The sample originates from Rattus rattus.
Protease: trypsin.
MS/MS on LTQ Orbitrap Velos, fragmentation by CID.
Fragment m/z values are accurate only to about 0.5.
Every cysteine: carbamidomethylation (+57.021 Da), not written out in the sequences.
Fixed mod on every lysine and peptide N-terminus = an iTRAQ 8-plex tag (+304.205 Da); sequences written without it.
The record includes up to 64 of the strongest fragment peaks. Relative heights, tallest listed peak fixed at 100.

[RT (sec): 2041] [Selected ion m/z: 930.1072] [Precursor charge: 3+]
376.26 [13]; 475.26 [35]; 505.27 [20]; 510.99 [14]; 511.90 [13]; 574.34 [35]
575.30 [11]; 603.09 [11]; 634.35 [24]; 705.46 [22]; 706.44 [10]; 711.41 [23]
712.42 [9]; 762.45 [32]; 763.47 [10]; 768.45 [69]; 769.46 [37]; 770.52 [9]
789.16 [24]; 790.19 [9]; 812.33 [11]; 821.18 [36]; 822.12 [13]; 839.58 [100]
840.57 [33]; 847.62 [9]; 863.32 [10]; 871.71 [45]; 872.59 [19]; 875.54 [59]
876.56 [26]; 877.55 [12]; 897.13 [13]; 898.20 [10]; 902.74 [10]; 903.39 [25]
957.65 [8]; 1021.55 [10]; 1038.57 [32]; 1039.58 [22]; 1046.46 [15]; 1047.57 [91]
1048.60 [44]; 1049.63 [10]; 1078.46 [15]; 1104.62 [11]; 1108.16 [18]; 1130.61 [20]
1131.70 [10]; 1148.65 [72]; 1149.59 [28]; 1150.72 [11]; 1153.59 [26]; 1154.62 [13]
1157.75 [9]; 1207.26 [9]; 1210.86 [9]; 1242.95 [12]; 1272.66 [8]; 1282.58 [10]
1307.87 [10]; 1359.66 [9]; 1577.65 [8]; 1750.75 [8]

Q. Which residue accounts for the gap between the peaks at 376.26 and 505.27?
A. Measured gap 129.01 versus residue mass 129.04: a match to glutamate (E).

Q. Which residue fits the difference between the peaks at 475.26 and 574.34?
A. A residue mass of 99.07, that of valine (V), matches the observed gap of 99.08.

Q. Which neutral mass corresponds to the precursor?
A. Take the m/z, subtract 1.00728, multiply what remains by 3, and you get 2787.300 Da.

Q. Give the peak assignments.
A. 475.26 (y4); 574.34 (y5); 711.41 (y6); 768.45 (y7); 839.58 (y8); 1038.57 (y10); 1153.59 (y11); 1282.58 (y12); 821.18 (y15++); 871.71 (y16++); 957.65 (y18++); 1078.46 (y21++); 1207.26 (y23++); 376.26 (b1); 505.27 (b2); 634.35 (b3); 705.46 (b4); 762.45 (b5); 875.54 (b6); 1047.57 (b8); 1148.65 (b9); 1359.66 (b11); 1750.75 (b14); 1108.16 (b19++); 1157.75 (b20++); 1307.87 (b23++); 1021.55 (y10-NH3); 1130.61 (b9-H2O); 575.30 (y5 isotope); 706.44 (b4 isotope); 712.42 (y6 isotope); 763.47 (b5 isotope); 769.46 (y7 isotope); 840.57 (y8 isotope); 876.56 (b6 isotope); 1048.60 (b8 isotope); 1131.70 (b9-H2O isotope); 1149.59 (b9 isotope); 1154.62 (y11 isotope)

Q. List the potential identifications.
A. AEEAGIGDTPNM(ox)EDQAAGHVTQAR 99%